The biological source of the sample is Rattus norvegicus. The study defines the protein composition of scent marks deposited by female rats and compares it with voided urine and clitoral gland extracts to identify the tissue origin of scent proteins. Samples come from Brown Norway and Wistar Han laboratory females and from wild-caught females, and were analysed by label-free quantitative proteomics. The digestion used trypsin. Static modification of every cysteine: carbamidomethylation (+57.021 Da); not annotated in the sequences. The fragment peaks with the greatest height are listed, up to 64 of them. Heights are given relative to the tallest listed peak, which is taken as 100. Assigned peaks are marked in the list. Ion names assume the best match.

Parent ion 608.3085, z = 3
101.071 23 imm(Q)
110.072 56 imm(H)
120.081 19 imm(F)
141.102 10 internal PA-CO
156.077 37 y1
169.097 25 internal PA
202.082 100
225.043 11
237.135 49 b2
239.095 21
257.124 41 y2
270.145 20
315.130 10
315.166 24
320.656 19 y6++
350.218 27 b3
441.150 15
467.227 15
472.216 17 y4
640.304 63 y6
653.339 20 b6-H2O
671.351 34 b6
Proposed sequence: VHLSFSPSQSLPASQTH
Probability: 0.90
Modifications: none | Monoisotopic mass: 1821.9010 Da | Precursor error: +1.5 ppm | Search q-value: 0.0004 | Measured neutral mass: 1821.904 Da | Specificity: one end was not made by the enzyme | Stretches of unproven order: V1-H2, S4-S6, P7-L11, P12-A13, S14-Q15